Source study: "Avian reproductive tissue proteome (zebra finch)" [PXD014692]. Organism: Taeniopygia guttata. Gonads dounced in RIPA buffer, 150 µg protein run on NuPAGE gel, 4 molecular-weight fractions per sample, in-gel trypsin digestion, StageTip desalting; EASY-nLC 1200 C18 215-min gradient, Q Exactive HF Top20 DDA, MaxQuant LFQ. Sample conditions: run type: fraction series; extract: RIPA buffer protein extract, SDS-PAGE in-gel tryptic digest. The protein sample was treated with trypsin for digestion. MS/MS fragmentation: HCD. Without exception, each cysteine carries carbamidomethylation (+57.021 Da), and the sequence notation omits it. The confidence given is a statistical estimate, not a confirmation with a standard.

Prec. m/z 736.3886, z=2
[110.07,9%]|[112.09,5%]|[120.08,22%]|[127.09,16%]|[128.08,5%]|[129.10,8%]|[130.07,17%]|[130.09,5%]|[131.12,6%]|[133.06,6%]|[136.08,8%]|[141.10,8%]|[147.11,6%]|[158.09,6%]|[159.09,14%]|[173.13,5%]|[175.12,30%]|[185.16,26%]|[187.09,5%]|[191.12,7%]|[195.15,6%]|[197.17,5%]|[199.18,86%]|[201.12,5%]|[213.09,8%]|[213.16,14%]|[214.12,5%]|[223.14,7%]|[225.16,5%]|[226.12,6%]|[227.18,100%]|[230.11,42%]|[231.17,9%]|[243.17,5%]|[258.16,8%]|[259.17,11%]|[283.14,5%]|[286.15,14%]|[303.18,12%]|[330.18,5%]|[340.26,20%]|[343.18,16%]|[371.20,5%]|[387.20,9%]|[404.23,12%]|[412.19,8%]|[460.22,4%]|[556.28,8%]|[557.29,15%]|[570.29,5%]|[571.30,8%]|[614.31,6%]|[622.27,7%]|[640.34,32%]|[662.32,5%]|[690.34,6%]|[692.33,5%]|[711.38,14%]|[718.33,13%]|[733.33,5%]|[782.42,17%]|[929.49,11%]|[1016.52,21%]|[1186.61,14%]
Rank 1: VWGLSFAAPPEAAR, probability 99%
Formula: C69H102N18O18
Precursor error: +0.5 ppm
Bond coverage: 8 of 13
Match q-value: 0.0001
Precursor neutral mass: 1470.763 Da
What each peak is:
* 112.09 = immonium R-NH3
* 120.08 = immonium F
* 158.09 = y(1)-NH3
* 159.09 = immonium W
* 175.12 = y(1)
* 258.16 = a(2)
* 286.15 = b(2)
* 343.18 = b(3)
* 387.20 = int. FAAP
* 640.34 = y(6)
* 711.38 = y(7)
* 782.42 = y(8)
* 929.49 = b(9)
* 1016.52 = y(10)
* 1186.61 = y(12)